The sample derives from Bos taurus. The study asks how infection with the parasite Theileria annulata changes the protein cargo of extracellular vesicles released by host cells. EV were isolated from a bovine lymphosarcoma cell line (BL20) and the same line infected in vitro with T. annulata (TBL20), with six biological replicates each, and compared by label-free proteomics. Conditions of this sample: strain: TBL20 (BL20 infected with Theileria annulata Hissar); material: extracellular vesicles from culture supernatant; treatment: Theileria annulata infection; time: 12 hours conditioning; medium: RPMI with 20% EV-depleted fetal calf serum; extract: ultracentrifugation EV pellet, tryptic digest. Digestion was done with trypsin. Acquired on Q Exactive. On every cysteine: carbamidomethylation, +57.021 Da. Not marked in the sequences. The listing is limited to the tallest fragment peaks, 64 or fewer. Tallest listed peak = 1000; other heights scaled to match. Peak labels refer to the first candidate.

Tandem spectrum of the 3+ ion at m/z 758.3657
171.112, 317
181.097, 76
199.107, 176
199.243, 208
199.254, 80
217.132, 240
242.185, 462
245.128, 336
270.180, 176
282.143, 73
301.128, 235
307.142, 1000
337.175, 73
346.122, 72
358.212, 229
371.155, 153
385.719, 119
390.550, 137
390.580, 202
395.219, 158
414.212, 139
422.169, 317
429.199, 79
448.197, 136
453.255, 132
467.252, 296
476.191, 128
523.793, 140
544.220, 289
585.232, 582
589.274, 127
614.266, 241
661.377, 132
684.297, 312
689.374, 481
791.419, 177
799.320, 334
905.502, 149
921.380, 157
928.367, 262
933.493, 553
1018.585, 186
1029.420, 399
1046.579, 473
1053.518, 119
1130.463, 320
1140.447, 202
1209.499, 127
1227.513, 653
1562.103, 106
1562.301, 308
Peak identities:
  171.11 internal PT-CO
  181.10 internal PT-H2O
  199.11 internal PT
  217.13 internal PF-CO
  245.13 internal PF
  301.13 internal HY
  307.14 y2
  346.12 internal TED
  358.21 internal LPF
  395.22 b3-H2O
  414.21 internal HYL
  422.17 y3
  429.20 internal PTTE
  448.20 internal FHY
  467.25 b7++
  523.79 b8++
  544.22 internal PTTED
  585.23 y4
  614.27 y10++
  661.38 a5
  684.30 y5
  689.37 b5
  799.32 y6
  905.50 a7
  928.37 y7
  933.49 b7
  1018.59 a8
  1029.42 y8
  1046.58 b8
  1130.46 y9
  1209.50 y10-H2O
  1227.51 y10
Sequences that fit:
1) KFHYLPFLPTTEDVYDCK (secure, 99%)
Modifications: only the fixed ones | Precursor error: -5.3 ppm | Explained intensity: 75% | Cleavages seen: 11 of 17 | Neutral mass: 2272.075 Da | Residues the ladder does not order: K1-L5, P6-F7, C17-K18